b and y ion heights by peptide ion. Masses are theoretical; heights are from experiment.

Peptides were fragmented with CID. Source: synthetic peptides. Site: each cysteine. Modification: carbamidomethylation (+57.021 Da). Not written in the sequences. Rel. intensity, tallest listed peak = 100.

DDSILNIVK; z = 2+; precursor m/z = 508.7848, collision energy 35
147.113 5 y1
231.061 13 b2
246.181 11 y2
318.093 12 b3
350.242 2 y6²⁺
359.265 7 y3
393.758 8 y7²⁺
431.177 32 b4
451.271 8 y8²⁺
473.308 38 y4
544.261 13 b5
586.392 100 y5
658.304 8 b6
699.476 20 y6
771.388 9 b7
786.508 27 y7
870.457 18 b8

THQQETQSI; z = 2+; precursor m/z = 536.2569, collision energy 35
219.134 51 y2
239.114 6 b2
347.193 10 y3
363.164 3 b6²⁺
367.172 3 b3
427.194 13 b7²⁺
448.240 36 y4
470.710 78 b8²⁺
485.733 3 y8²⁺
495.231 15 b4
577.283 6 y5
624.274 49 b5
705.341 1 y6
725.321 21 b6
833.400 4 y7
853.380 100 b7
940.412 13 b8

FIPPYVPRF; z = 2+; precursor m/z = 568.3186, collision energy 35
166.086 2 y1
261.160 1 b2
322.187 4 y2
438.242 100 y7²⁺
485.779 38 b8²⁺
494.784 1 y8²⁺
778.425 1 y6
875.477 3 y7
970.551 4 b8

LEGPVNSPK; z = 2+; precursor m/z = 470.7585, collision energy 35
243.134 37 b2
244.166 6 y2
300.155 5 b3
331.198 3 y3
349.695 8 y7²⁺
414.217 4 y8²⁺
445.241 4 y4
610.320 1 b6
641.362 8 y6
698.383 100 y7
827.426 5 y8

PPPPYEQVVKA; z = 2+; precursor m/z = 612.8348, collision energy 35
195.113 2 b2
218.150 10 y2
317.218 4 y3
467.256 5 y8²⁺
515.782 100 y9²⁺
544.345 2 y5
552.282 1 b5
564.308 56 y10²⁺
568.311 45 b10²⁺
681.324 4 b6
809.383 6 b7
836.451 1 y7
908.451 15 b8
933.504 5 y8
1007.520 38 b9
1030.557 22 y9
1127.609 2 y10

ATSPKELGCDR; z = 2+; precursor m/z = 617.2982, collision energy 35
175.119 2 y1
290.146 1 y2
439.213 16 y7²⁺
450.177 3 y3
487.740 100 y8²⁺
507.198 22 y4
531.256 56 y9²⁺
581.780 8 y10²⁺
620.282 11 y5
727.398 5 b7
749.325 33 y6
877.420 7 y7
974.472 25 y8
1059.478 10 b10
1061.504 6 y9

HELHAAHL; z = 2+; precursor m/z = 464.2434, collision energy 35
267.109 25 b2
269.161 25 y2
330.167 2 b6²⁺
340.198 7 y3
380.193 9 b3
395.714 5 y7²⁺
398.696 100 b7²⁺
411.235 11 y4
517.252 9 b4
548.294 14 y5
588.289 8 b5
659.326 33 b6
661.378 32 y6
790.421 11 y7
796.385 4 b7